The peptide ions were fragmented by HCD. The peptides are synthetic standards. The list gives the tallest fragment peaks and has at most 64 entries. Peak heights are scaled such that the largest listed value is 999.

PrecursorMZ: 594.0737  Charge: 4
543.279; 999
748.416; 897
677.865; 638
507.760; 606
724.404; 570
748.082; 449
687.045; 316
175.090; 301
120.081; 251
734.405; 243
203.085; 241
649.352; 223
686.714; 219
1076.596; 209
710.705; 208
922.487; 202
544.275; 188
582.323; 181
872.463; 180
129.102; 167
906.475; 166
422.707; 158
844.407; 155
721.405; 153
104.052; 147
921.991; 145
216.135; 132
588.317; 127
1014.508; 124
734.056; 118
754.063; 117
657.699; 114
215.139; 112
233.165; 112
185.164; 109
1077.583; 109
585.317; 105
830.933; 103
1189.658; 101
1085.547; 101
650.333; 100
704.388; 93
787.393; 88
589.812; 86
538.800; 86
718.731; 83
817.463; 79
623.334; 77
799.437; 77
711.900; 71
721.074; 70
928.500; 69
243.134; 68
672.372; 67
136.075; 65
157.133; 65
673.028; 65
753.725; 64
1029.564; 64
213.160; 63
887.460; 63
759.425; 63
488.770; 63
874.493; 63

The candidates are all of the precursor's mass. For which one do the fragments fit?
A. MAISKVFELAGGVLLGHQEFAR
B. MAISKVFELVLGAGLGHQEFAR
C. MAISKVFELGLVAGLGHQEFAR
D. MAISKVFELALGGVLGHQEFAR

C; MAISKVFELGLVAGLGHQEFAR.

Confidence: confident, 99%
Assigned peaks: y10++ = 543.28; y21+++ iso1 = 748.42; y13++ = 677.87; y9++ = 507.76; y20+++ = 724.40; y21+++ = 748.08; y19+++ iso1 = 687.05; a2+ = 175.09; imm(F) = 120.08; y14++ = 734.41; b2+ = 203.09; y12++ = 649.35; y19+++ = 686.71; y17++ iso1 = 922.49; y16++ = 872.46; b8+ = 906.48; y7++ = 422.71; y7+ = 844.41; imm(M) = 104.05; y17++ = 921.99; int(SK) = 216.14; y9+ = 1014.51; y18+++ = 657.70; int(EL-CO) = 215.14; int(LV-CO) = 185.16; y20-NH3++ = 1077.58; b11+ = 1189.66; y10+ = 1085.55; y5+ = 650.33; y6+ = 787.39; precursor-NH3++++ = 589.81; b10++ = 538.80; int(EL) = 243.13; y19++ = 1029.56; int(LV) = 213.16; b7-H2O+ = 759.43